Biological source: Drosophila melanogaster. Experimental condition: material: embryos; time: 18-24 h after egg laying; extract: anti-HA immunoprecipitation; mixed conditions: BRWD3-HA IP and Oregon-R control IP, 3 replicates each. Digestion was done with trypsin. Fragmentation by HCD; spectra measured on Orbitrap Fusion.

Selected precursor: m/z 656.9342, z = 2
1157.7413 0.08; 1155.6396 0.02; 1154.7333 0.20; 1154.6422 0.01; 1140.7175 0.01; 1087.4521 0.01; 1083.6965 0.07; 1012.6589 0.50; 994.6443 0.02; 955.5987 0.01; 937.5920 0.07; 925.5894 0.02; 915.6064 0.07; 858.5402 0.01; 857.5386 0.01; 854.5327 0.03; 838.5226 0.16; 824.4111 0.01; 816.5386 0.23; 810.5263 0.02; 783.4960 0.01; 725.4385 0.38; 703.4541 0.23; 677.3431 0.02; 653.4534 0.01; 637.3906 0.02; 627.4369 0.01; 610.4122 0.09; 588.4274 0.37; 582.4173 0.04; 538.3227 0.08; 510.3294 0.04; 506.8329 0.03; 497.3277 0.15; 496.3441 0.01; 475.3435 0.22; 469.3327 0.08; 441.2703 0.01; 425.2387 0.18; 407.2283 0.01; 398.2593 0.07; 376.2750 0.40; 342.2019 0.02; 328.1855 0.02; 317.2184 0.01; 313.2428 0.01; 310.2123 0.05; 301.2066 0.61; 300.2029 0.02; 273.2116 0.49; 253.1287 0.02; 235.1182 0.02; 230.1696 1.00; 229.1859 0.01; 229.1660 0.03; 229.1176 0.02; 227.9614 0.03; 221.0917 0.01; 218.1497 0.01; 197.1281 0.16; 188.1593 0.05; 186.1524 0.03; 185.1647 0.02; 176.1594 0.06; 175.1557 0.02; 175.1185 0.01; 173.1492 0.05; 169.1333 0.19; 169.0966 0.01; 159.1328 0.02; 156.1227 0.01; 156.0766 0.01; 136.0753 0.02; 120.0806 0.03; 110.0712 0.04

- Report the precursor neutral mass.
  1311.854 Da, which is the difference m/z − 1.00728 multiplied by 2.

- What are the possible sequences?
  #1 (tmt)-APVIDLVK(tmt): 99%

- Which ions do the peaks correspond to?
  169.1333 is int. PV-CO; 197.1281 is int. PV; 229.1176 is int. ID; 230.1696 is intact tag; 273.2116 is a1+; 301.2066 is b1+; 310.2123 is int. PVI; 328.1855 is int. VID; 342.2019 is int. IDL; 376.2750 is y1+; 398.2593 is b2+; 425.2387 is int. PVID; 441.2703 is int. VIDL; 469.3327 is a3+; 475.3435 is y2+; 497.3277 is b3+; 506.8329 is y7++; 538.3227 is int. PVIDL; 582.4173 is a4+; 588.4274 is y3+; 610.4122 is b4+; 637.3906 is int. PVIDLV; 703.4541 is y4+; 725.4385 is b5+; 810.5263 is a6+; 816.5386 is y5+; 838.5226 is b6+; 915.6064 is y6+; 937.5920 is b7+; 994.6443 is y7-H2O+; 1012.6589 is y7+

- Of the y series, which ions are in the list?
  y1, y2, y3, y4, y5, y6 and y7.

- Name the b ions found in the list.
  b1, b2, b3, b4, b5, b6 and b7.